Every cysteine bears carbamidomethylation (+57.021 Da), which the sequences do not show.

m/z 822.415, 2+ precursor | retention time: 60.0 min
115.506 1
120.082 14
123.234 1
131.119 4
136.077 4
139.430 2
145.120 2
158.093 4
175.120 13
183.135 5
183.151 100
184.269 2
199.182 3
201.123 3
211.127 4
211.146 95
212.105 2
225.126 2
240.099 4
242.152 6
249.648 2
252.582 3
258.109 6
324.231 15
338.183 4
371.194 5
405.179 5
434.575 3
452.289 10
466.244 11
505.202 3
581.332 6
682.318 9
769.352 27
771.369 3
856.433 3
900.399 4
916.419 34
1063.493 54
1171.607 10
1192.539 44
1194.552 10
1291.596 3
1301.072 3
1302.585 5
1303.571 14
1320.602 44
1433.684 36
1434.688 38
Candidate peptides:
  PIIQEFFSSEQYR: 99%
Modifications: none
Elemental formula: C76H110N18O23
Explained intensity: 89%
Bond coverage: 10 of 12
Organism: Homo sapiens
Explained peaks: 175.120 is y1+, 338.183 is y2+, 466.244 is y3+, 682.318 is y5+, 769.352 is y6+, 916.419 is y7+, 1063.493 is y8+, 1192.539 is y9+, 1320.602 is y10+, 1433.684 is y11+, 211.146 is b2+, 324.231 is b3+, 452.289 is b4+, 581.332 is b5+, 158.093 is y1-NH3+, 1302.585 is y10-H2O+, 1303.571 is y10-NH3+, 183.151 is a2+, 240.099 is internal QE-H2O, 242.152 is internal IQ, 258.109 is internal QE, 371.194 is internal IQE, 405.179 is internal QEF, 120.082 is imm(F), 136.077 is imm(Y), 1434.688 is y11+ isotope

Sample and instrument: Sample organism: Homo sapiens. The peptide ions were fragmented by HCD.